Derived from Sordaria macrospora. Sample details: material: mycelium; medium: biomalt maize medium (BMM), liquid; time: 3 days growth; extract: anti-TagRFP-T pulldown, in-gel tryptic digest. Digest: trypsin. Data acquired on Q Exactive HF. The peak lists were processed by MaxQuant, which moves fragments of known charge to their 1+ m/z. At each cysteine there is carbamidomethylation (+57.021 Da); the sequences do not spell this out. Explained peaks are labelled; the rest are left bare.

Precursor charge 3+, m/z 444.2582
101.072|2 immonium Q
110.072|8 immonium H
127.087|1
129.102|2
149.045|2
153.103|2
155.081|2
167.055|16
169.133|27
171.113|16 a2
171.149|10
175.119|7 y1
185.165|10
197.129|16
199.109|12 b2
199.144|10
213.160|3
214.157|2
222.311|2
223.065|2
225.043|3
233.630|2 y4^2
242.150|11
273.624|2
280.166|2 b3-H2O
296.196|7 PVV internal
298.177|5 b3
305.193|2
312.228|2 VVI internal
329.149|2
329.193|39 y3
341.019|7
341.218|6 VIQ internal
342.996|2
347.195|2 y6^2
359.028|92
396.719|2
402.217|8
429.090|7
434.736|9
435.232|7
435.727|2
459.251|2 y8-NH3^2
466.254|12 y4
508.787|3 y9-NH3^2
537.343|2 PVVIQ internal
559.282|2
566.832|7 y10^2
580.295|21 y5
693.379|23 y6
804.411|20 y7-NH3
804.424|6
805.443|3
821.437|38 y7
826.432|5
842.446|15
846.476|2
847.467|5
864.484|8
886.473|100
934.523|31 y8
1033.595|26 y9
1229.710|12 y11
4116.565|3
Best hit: TPVVIQINHPGR (prob. 0.99)
Elemental formula: C59H99N19O16; Monoisotopic mass: 1329.7517 Da; Precursor mass error: +0.8 ppm; Explained intensity: 42%; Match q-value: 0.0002; Species: Sordaria macrospora; Residues the ladder does not order: P10-G11